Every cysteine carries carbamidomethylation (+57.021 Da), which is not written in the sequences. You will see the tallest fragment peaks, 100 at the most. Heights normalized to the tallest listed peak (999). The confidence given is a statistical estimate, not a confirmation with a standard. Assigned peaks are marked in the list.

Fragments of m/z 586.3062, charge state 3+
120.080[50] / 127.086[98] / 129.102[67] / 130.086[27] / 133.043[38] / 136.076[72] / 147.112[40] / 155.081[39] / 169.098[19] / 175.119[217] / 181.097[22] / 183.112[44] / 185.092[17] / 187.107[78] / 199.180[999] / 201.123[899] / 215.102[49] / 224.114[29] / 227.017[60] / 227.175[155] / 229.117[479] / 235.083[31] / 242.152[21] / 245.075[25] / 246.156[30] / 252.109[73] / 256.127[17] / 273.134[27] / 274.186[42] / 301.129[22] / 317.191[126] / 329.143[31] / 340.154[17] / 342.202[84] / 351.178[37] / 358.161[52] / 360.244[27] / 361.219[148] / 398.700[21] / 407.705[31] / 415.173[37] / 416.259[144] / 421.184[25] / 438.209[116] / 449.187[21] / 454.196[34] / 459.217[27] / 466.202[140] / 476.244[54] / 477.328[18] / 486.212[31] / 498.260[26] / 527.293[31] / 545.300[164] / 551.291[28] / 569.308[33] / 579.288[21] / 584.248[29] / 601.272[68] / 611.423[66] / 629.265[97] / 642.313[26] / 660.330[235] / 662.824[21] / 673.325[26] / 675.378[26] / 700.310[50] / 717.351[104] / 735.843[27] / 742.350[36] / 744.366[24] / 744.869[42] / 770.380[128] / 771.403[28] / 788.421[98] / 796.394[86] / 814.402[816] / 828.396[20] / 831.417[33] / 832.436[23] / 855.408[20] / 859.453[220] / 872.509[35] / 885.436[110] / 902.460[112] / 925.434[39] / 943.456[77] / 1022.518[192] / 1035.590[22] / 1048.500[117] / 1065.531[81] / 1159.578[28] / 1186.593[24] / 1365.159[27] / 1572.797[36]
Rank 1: unassigned
Neutral mass: 1755.897 Da

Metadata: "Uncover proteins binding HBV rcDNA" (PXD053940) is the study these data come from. Material from Homo sapiens was analysed. Biotinylated HBV rcDNA on streptavidin magnetic beads incubated 5 min with HepG2-NTCP-K7 extract; washed, proteins eluted in 8 M urea, digested; LC-MS/MS on Orbitrap Exploris 480. Proteolysis was carried out with trypsin. Spectra were recorded on Orbitrap Exploris 480 using HCD fragmentation.